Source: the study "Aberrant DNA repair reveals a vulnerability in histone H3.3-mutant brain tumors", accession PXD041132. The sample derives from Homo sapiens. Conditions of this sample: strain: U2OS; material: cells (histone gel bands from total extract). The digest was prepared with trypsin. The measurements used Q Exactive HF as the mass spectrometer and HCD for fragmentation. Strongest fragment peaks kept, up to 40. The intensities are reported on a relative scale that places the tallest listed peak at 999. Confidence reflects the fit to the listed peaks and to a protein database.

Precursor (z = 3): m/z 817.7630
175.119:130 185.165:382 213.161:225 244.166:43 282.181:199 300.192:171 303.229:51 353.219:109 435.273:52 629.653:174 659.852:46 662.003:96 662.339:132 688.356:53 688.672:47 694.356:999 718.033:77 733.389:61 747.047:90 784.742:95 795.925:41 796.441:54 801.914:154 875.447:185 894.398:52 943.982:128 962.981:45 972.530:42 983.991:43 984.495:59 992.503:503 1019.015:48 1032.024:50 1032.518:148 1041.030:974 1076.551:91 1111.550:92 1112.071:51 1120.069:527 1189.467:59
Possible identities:
* VLSAPPHFHFGQTNRTPEFLR [almost certain, 99%]
Modifications: none | Molecular formula: C113H167N33O29 | Calculated mass: 2450.2607 Da | Error: +2.6 ppm | Share of listed intensity explained: 70% | Protein match: Elongation factor 1-gamma (EEF1G, P26641) | Protein positions: 31-51 | Observed mass: 2450.267 Da
Interpreted peaks: 175.12 y(1), 185.17 a(2), 213.16 b(2), 282.18 b(3)-18, 300.19 b(3), 353.22 b(4)-18, 435.27 y(3), 659.85 y(11)^2+, 718.03 y(18)^3+, 733.39 y(12)^2+, 747.05 y(19)^3+, 784.74 y(20)^3+, 801.91 y(13)^2+, 875.45 y(14)^2+, 943.98 y(15)^2+, 983.99 y(16)-17^2+, 984.50 y(16)-17^2+ iso1, 992.50 y(16)^2+, 1032.02 y(17)-18^2+, 1032.52 y(17)-17^2+, 1041.03 y(17)^2+, 1076.55 y(18)^2+, 1111.55 y(19)-17^2+, 1120.07 y(19)^2+